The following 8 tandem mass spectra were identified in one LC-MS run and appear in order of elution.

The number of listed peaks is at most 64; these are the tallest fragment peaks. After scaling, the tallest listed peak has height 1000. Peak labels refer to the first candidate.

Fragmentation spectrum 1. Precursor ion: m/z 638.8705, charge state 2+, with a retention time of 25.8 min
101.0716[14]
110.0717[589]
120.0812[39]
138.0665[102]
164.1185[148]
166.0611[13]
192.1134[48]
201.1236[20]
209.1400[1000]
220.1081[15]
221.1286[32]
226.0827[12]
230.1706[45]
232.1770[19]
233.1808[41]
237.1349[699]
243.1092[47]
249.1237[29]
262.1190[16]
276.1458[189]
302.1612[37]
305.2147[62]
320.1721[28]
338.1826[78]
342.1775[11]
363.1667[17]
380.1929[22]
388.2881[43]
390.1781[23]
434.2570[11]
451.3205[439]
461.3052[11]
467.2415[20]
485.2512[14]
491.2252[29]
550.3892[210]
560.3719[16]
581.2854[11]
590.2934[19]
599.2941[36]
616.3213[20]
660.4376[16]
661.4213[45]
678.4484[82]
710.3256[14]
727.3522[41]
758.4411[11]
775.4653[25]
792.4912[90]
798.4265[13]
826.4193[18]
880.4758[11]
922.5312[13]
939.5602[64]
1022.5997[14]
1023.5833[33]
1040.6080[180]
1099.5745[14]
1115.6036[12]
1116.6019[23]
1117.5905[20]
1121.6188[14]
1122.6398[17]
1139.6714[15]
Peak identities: Q immonium (101.0716), H immonium (110.0717), F immonium (120.0812), int VT (201.1236), a2 (209.1400), int TF-CO (221.1286), b2 (237.1349), int NQ (243.1092), int TF (249.1237), int FN (262.1190), tag ion (305.2147), b3-H2O (320.1721), b3 (338.1826), int NQV (342.1775), int TFN (363.1667), int FNQ (390.1781), y1 (451.3205), b4-H2O (467.2415), b4 (485.2512), int TFNQ (491.2252), y2 (550.3892), b5-H2O (581.2854), b5 (599.2941), y3-H2O (660.4376), y3-NH3 (661.4213), y3 (678.4484), b6-NH3 (710.3256), b6 (727.3522), y4-NH3 (775.4653), y4 (792.4912), a7 (798.4265), b7 (826.4193), y5-NH3 (922.5312), y5 (939.5602), y6-H2O (1022.5997), y6-NH3 (1023.5833), y6 (1040.6080), y7-NH3 (1122.6398), y7 (1139.6714)
Hits: {"HVTFNQVK(tmtpro)": "99%"}

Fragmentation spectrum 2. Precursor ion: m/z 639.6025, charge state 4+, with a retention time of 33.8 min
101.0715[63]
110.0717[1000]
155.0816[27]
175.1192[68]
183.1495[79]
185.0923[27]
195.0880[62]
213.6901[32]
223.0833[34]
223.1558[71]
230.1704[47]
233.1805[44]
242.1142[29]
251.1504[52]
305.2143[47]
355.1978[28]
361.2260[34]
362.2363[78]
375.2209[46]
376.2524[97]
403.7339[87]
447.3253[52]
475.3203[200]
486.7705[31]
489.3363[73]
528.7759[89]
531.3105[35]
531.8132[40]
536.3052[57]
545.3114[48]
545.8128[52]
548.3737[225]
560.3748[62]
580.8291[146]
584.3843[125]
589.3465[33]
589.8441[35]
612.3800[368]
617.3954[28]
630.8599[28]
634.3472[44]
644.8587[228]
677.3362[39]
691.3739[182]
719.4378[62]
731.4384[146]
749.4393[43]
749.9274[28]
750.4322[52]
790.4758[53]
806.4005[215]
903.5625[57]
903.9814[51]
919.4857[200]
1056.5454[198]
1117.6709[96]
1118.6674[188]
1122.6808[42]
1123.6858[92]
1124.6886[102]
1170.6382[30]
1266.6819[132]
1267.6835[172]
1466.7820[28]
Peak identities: Q immonium (101.0715), H immonium (110.0717), int GP (155.0816), y1 (175.1192), int PS (185.0923), int HG (195.0880), int IH-CO (223.1558), int GPS (242.1142), int IH (251.1504), tag ion (305.2143), int PSVA (355.1978), b1 (362.2363), b4++ (375.2209), b5++ (403.7339), a2 (447.3253), b2 (475.3203), b7-H2O++ (486.7705), y9++ (528.7759), b8-H2O++ (536.3052), b8++ (545.3114), b8++ isotope (545.8128), b9++ (580.8291), a3 (584.3843), b3 (612.3800), b10++ (644.8587), y6 (691.3739), b4 (749.4393), b12++ (749.9274), b12++ isotope (750.4322), y7 (806.4005), y8 (919.4857), y9 (1056.5454), y11 (1266.6819), y11 isotope (1267.6835)
Hits: {"(tmtpro)-GIHHGPSVAQPIHLDSTQLSR with an M+1 precursor": "99%"}

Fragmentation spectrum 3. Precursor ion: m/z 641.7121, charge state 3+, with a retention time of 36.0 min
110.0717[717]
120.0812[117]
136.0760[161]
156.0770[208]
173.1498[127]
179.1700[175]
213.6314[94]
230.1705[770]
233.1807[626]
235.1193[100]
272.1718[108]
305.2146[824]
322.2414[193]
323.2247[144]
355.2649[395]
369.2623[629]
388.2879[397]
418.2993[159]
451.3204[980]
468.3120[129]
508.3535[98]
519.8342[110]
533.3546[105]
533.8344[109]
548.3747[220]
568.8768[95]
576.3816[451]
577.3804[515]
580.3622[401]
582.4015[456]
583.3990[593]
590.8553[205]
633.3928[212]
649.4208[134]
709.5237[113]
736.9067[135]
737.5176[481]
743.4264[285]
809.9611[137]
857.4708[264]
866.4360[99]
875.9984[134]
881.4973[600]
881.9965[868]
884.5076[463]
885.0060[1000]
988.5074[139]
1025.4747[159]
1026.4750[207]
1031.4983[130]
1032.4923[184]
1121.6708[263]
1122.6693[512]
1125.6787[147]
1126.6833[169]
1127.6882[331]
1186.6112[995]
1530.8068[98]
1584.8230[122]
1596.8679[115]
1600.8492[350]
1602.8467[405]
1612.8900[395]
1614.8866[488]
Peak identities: Y immonium (136.0760), tag ion (305.2146), b1++ (369.2623), y1 (451.3204), b3++ (468.3120), b4++ (533.8344), y2 (580.3622), b5++ (590.8553), a1 (709.5237), b7++ (736.9067), b1 (737.5176), y3 (743.4264), y4 (857.4708), y5 (988.5074), y7 (1186.6112)
Hits: {"(tmtpro)-K(tmtpro)PTMNYEK(tmtpro)": "99%"}

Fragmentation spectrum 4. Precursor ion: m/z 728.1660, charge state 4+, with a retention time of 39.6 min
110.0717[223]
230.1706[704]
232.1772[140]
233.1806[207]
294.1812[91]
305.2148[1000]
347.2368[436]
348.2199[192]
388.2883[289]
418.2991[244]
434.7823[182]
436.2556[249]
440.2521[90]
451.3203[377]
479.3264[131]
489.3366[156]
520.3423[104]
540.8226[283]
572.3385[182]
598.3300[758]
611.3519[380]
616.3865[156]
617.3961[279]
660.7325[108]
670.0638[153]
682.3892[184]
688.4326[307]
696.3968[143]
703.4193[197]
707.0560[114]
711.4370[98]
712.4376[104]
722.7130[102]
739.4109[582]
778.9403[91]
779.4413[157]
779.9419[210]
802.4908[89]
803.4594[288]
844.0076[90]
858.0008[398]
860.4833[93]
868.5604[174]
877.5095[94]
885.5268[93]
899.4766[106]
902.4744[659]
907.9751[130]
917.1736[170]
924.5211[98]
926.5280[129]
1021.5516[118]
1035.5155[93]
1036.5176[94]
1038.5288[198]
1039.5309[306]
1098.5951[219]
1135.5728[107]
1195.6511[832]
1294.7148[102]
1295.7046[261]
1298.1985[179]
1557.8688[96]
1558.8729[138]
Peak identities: int PPV (294.1812), tag ion (305.2148), b2++ (434.7823), b1 (436.2556), y1 (451.3203), b4++ (540.8226), b7+++ (572.3385), y2 (611.3519), int SK(tmtpro)P (617.3961), b10+++ (670.0638), y3 (682.3892), y4 (739.4109), b7++ (858.0008), b2 (868.5604), y5 (902.4744), y13++ (1021.5516), y7 (1098.5951)
Hits: {"(tmtpro)-MK(tmtpro)PDDSK(tmtpro)PPVYGAC(cam)K(tmtpro)": "99%"}

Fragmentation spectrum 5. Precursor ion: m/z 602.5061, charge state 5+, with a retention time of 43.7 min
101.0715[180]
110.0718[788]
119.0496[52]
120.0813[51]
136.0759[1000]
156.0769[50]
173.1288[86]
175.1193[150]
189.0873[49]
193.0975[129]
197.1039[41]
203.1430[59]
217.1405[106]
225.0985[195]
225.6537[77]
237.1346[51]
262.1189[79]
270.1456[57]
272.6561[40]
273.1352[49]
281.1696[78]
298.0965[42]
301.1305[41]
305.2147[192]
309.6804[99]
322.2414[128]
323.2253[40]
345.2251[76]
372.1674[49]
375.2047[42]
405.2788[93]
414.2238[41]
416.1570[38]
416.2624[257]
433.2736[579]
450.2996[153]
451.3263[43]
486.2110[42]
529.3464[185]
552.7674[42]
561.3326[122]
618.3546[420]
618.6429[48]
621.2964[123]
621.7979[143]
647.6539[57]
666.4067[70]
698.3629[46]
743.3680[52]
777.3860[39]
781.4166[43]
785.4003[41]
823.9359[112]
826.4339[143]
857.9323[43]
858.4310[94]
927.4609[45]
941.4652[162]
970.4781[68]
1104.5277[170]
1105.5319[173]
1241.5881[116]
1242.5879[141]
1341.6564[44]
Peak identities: Q immonium (101.0715), H immonium (110.0718), F immonium (120.0813), Y immonium (136.0759), y1 (175.1193), int ST (189.0873), int SH-CO (197.1039), int SH (225.0985), int VH (237.1346), int FN (262.1189), int HY-CO (273.1352), int C(cam)H (298.0965), int HY (301.1305), tag ion (305.2147), y3 (345.2251), int SHF (372.1674), int FNI (375.2047), a1 (405.2788), int HYD (416.1570), y4 (416.2624), b1 (433.2736), int SHFN (486.2110), y5 (529.3464), y9++ (552.7674), b2 (561.3326), b3 (618.3546), y10++ (621.2964), y10++ isotope (621.7979), y6 (666.4067), b11++ (777.3860), b4 (781.4166), y7 (826.4339), y14++ (857.9323), y14++ isotope (858.4310), y8 (941.4652), y9 (1104.5277), y9 isotope (1105.5319), y10 (1241.5881), y10 isotope (1242.5879)
Hits: {"(tmtpro)-QQGYSTVSHFNIVHYDC(cam)HLAAVR with an M+2 precursor": "90%", "(tmtpro)-QQGYSTVSHFN(deam)IVHYDC(cam)HLAAVR with an M+1 precursor": "10%"}
The 1 Da shift has two readings: isotope or deamidation.

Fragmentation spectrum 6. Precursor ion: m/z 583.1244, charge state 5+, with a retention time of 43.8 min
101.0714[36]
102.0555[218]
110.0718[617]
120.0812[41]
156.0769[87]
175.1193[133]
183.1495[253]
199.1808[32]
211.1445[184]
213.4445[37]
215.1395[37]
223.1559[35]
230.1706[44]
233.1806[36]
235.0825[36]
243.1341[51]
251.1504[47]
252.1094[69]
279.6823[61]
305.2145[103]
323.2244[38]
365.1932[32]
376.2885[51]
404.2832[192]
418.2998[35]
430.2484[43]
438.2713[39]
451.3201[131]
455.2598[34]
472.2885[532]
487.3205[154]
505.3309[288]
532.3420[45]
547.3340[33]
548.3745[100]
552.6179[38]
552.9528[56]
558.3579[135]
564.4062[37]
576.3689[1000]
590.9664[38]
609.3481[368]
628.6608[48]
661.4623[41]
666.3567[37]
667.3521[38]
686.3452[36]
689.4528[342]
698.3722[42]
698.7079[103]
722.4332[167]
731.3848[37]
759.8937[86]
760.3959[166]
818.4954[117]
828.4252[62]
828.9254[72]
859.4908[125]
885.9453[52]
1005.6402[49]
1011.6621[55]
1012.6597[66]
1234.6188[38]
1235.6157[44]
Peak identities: Q immonium (101.0714), E immonium (102.0555), H immonium (110.0718), y1 (175.1193), int PI-CO (183.1495), int PI (211.1445), int IE-CO (215.1395), int HL-CO (223.1559), int IE (243.1341), int HL (251.1504), int NH (252.1094), tag ion (305.2145), int INH (365.1932), a1 (376.2885), b1 (404.2832), y7++ (430.2484), int PIIN (438.2713), y4-NH3 (455.2598), y4 (472.2885), b2-H2O (487.3205), b2 (505.3309), a3 (548.3745), y16+++ (552.6179), y16+++ isotope (552.9528), b3-H2O (558.3579), b3 (576.3689), y5 (609.3481), a4 (661.4623), y12++ (667.3521), b4 (689.4528), y20+++ (698.3722), y20+++ isotope (698.7079), y6 (722.4332), y14++ (731.3848), y15++ (759.8937), y15++ isotope (760.3959), b5 (818.4954), y16++ (828.4252), y16++ isotope (828.9254), y7 (859.4908)
Hits: {"(tmtpro)-VTAIEPIINHGGASASTQHLHPSLR with an M+1 precursor": "90%", "(tmtpro)-VTAIEPIIN(deam)HGGASASTQHLHPSLR": "10%"}
The 1 Da shift has two readings: isotope or deamidation.

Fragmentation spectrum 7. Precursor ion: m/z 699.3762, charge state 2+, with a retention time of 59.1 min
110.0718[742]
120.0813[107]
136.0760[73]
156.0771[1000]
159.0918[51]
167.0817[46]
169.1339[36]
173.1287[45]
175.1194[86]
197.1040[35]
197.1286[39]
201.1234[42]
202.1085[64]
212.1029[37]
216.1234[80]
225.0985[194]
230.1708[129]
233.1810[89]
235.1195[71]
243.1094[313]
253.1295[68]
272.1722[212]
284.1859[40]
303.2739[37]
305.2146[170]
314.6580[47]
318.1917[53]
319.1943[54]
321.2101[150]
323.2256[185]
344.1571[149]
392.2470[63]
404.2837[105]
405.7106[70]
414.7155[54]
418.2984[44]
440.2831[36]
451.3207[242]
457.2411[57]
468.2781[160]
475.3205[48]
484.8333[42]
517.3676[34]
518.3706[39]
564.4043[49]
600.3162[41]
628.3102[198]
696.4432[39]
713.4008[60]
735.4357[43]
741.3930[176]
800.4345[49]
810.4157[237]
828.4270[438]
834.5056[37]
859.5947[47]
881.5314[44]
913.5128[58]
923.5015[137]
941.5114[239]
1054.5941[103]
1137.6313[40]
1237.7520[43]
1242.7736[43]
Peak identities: H immonium (110.0718), Y immonium (136.0760), y1 (156.0771), int LS-CO (173.1287), int LS (201.1234), y2-H2O (225.0985), y2 (243.1094), tag ion (305.2146), y3 (344.1571), a1 (440.2831), y4 (457.2411), b1 (468.2781), a2 (600.3162), b2 (628.3102), a3 (713.4008), b3 (741.3930), a4 (800.4345), b4-H2O (810.4157), b4 (828.4270), a5 (913.5128), b5-H2O (923.5015), b5 (941.5114), b6 (1054.5941), b7-H2O (1137.6313)
Hits: {"(tmtpro)-YC(cam)LSILTSH": "99%"}

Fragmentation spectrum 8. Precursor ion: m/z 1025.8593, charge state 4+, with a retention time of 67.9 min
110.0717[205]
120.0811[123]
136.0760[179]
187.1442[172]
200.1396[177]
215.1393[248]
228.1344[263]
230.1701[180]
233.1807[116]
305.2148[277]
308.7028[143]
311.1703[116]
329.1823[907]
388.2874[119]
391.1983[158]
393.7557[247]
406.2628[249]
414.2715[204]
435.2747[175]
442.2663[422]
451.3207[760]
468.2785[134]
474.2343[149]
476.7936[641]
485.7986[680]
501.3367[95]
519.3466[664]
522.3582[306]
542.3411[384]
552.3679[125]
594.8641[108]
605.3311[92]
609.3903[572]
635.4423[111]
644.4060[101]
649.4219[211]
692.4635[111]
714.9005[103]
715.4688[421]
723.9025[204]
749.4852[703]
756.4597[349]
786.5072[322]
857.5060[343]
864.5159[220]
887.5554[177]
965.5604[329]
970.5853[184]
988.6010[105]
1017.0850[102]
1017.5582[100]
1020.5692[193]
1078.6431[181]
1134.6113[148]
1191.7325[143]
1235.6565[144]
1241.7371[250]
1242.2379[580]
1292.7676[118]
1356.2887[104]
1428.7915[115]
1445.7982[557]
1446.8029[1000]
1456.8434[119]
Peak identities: H immonium (110.0717), int GGL (228.1344), tag ion (305.2148), int SLGA (329.1823), b1 (406.2628), y1 (451.3207), b2-H2O (501.3367), b2 (519.3466), y2 (522.3582), y3 (635.4423), int PGGK(tmtpro) (644.4060), y4 (692.4635), b4 (715.4688), y5 (749.4852), b5 (786.5072), y6 (864.5159), b6 (887.5554), y7 (965.5604), b7-H2O (970.5853), b7 (988.6010), y8 (1078.6431), y9 (1191.7325), y19++ (1241.7371), y19++ isotope (1242.2379), y22++ (1356.2887), y11 (1456.8434)
Hits: {"(tmtpro)-TIPVATTLSSLGATPGGK(tmtpro)PTAIHQLLTN(deam)GGLAK(tmtpro) with an M+1 precursor": "90%"}

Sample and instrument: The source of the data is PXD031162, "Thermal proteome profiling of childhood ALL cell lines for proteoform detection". Sample origin: Homo sapiens. Digestion: trypsin. Acquisition details: instrument Q Exactive HF, fragmentation HCD.